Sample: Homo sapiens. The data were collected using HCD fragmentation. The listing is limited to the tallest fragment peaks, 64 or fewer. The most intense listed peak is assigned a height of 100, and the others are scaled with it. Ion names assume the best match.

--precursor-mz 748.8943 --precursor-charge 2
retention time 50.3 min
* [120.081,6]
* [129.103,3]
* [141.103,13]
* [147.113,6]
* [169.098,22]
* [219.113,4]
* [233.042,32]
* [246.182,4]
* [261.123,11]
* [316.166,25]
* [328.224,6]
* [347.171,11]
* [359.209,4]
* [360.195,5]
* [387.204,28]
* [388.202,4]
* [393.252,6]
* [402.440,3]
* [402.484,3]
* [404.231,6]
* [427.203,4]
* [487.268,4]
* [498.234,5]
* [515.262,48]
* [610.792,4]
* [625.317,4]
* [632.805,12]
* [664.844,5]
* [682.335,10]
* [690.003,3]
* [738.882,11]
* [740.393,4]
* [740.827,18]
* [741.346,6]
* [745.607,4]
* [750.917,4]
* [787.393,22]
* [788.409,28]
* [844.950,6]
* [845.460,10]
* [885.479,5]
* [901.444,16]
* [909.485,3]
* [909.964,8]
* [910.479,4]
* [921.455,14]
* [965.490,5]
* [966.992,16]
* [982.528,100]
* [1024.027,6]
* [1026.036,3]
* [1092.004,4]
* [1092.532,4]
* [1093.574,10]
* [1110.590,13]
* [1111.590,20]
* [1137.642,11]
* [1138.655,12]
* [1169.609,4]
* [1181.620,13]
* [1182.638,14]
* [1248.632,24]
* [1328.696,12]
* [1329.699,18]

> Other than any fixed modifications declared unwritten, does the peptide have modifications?
Yes. Modification list: deamidation on Q7.

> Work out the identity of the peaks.
y1	147.113
y2	246.182
y3	393.252
y7	885.479
y8	982.528
y9	1110.590
y10	1181.620
y11	1328.696
y11²⁺	664.844
b2	169.098
b3	316.166
b4	387.204
b5	515.262
y1-H2O	129.103
y8-NH3	965.490
b5-NH3	498.234
a2	141.103
a4	359.209
a5	487.268
internal AF	219.113
internal FAQ	347.171
F immonium	120.081
y11 iso1	1329.699

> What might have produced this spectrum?
PAFAQPQ[Deamidated]YTVFVK, near certain

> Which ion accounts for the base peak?
The peak at m/z 982.528 belongs to y8, i.e. the last 8 residues (PQYTVFVK), charge 1+.